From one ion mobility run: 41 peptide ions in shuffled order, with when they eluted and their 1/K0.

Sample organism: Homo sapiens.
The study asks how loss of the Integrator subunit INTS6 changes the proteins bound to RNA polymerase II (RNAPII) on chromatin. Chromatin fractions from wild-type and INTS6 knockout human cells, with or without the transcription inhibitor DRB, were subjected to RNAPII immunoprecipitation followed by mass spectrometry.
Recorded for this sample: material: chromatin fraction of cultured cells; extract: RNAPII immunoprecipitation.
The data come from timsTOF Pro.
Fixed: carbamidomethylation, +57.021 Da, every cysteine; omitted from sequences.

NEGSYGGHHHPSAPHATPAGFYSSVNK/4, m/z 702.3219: 13.0 min, 1/K0 0.896
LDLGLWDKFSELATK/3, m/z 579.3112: 41.6 min, 1/K0 0.795
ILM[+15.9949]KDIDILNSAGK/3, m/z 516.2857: 23.2 min, 1/K0 0.801
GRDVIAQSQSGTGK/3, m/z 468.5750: 7.1 min, 1/K0 0.727
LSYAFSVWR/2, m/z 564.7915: 32.1 min, 1/K0 0.866
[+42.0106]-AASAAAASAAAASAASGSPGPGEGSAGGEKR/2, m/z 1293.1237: 22.5 min, 1/K0 1.299
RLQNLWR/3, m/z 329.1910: 17.0 min, 1/K0 0.693
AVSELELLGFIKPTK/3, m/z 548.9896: 37.0 min, 1/K0 0.862
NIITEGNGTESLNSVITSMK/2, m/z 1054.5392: 33.5 min, 1/K0 1.185
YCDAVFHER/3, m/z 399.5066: 13.8 min, 1/K0 0.741
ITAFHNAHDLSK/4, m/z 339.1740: 10.9 min, 1/K0 0.713
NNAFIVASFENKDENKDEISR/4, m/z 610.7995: 23.1 min, 1/K0 0.854
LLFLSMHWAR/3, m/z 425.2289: 34.7 min, 1/K0 0.761
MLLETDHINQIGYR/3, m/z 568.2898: 24.8 min, 1/K0 0.813
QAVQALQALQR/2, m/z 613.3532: 22.0 min, 1/K0 0.902
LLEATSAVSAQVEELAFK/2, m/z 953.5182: 38.3 min, 1/K0 1.124
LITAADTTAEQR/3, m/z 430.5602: 13.4 min, 1/K0 0.759
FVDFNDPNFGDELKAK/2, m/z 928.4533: 28.9 min, 1/K0 1.122
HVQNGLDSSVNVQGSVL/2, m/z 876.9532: 25.4 min, 1/K0 1.057
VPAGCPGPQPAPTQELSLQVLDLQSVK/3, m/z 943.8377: 38.6 min, 1/K0 1.101
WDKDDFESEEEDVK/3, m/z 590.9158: 19.2 min, 1/K0 0.814
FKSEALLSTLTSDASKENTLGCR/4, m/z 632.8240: 28.9 min, 1/K0 0.896
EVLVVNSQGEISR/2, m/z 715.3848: 20.1 min, 1/K0 0.975
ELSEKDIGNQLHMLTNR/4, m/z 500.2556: 27.2 min, 1/K0 0.819
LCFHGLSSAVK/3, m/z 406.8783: 20.2 min, 1/K0 0.783
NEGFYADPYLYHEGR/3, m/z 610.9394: 24.4 min, 1/K0 0.852
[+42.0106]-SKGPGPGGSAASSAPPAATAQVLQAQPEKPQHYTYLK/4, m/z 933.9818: 22.6 min, 1/K0 1.055
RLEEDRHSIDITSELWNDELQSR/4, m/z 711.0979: 28.5 min, 1/K0 0.855
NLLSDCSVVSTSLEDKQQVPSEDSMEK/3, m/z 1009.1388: 27.4 min, 1/K0 1.040
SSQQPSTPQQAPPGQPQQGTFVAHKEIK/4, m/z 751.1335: 14.1 min, 1/K0 0.900
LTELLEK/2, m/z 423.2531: 22.2 min, 1/K0 0.780
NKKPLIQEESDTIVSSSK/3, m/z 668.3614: 15.7 min, 1/K0 0.870
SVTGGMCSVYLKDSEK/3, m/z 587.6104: 18.1 min, 1/K0 0.841
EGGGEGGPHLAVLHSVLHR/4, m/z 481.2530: 21.1 min, 1/K0 0.797
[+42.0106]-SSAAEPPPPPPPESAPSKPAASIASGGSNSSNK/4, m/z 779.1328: 18.4 min, 1/K0 1.066
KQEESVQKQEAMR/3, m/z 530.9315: 5.7 min, 1/K0 0.768
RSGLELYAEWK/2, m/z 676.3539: 25.2 min, 1/K0 0.971
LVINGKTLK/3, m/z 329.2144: 14.5 min, 1/K0 0.731
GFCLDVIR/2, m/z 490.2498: 29.5 min, 1/K0 0.815
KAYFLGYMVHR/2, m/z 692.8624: 22.5 min, 1/K0 0.958
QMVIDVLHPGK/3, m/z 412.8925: 24.8 min, 1/K0 0.734